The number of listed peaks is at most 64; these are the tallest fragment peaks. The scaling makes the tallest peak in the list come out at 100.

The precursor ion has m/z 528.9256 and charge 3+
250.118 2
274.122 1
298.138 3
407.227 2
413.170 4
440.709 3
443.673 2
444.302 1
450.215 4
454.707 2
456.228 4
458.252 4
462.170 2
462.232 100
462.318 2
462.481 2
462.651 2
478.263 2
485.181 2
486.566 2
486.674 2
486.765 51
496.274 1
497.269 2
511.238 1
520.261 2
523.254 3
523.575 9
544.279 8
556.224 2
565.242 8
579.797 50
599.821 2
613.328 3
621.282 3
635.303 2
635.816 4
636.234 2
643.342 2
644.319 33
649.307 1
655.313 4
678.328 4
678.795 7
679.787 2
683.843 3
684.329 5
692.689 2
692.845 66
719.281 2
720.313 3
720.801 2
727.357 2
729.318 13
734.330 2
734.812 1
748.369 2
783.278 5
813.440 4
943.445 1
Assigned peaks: y3 +LRR 444.302 | y8^2 458.252 | y9^2 +G 486.765 | y10^2 +D 544.279 | y11^2 +A 579.797 | y12^2 +E 644.319 | y13^2 +P 692.845 | y13^3 462.232 | b3 +AEP 298.138 | y13-H2O^2 683.843 | y13-NH3^2 684.329 | parent-NH3^3 523.254 | int(PEAD) 413.170
Best candidate: AEPEADGPSASELRR
Reliability: confident, 99%
Molecular formula: C64H105N21O26
Calculated mass: 1583.7540 Da
Mass error: +0.6 ppm
Explained intensity: 71%
Bond coverage: 7 of 14

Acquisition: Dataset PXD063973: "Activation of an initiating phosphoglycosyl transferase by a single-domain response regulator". Source species: Myxococcus xanthus DK 1622. The enzyme used for digestion was trypsin. Fragment spectra were generated by HCD and measured on Orbitrap Exploris 480.